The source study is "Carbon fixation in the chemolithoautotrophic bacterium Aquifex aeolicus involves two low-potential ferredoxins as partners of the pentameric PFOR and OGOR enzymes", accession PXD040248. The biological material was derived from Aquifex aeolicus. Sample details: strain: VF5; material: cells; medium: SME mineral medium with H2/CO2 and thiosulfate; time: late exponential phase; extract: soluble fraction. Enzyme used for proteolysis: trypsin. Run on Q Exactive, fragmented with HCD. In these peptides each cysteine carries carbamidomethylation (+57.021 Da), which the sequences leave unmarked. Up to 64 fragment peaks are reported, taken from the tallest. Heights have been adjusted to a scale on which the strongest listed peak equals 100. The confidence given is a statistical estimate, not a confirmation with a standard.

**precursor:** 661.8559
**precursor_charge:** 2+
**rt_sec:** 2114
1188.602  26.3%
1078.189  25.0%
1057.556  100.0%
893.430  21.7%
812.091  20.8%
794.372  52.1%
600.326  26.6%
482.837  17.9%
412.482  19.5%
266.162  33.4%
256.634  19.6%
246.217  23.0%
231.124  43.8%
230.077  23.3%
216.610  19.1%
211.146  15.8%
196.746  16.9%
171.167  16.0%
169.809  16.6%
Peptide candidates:
1. KHPEVVEESIR - 0.60
Peak assignments: 266.162 = b2, 1057.556 = y9